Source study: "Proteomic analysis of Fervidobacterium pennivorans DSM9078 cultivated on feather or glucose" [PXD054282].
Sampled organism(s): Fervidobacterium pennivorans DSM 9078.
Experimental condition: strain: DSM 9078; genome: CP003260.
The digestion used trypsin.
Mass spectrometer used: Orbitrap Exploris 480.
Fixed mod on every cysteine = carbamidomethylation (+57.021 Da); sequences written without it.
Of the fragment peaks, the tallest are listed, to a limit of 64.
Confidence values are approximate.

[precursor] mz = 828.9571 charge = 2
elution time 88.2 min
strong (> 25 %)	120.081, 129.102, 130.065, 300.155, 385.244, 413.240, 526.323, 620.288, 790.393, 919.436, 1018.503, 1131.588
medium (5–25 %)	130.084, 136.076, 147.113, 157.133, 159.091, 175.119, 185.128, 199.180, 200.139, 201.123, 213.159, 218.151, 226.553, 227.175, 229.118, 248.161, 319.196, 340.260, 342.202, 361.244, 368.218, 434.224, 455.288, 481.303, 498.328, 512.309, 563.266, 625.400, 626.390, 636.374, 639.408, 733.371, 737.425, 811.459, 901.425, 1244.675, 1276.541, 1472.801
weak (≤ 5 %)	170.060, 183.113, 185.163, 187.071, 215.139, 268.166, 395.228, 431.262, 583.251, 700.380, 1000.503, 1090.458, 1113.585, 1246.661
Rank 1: IADLLLVEGIGEDTAK - firm, 99%
PTMs: none; Molecular formula: C73H125N17O26; Monoisotopic mass: 1655.8982 Da; Backbone bonds with an ion: 14 of 15; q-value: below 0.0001; Protein: DNA ligase (ligA, H9UB41); Position in protein: 538-553; Organism: Fervidobacterium pennivorans; Termini: one end was not made by the enzyme
Fragment assignments: 147.113 y1; 218.151 y2; 319.196 y3; 434.224 y4; 563.266 y5; 620.288 y6; 733.371 y7; 790.393 y8; 919.436 y9; 1018.503 y10; 1131.588 y11; 1244.675 y12; 185.128 b2; 300.155 b3; 413.240 b4; 526.323 b5; 639.408 b6; 129.102 y1-H2O; 130.084 y1-NH3; 200.139 y2-H2O; 201.123 y2-NH3; 901.425 y9-H2O; 1000.503 y10-H2O; 1113.585 y11-H2O; 395.228 b4-H2O; 157.133 a2; 385.244 a4; 498.328 a5; 185.163 internal-LV-CO; 187.071 internal-AD; 199.180 internal-LL-CO; 213.159 internal-LV; 227.175 internal-LL; 229.118 internal-DL; 340.260 internal-LLL; 342.202 internal-DLL; 455.288 internal-DLLL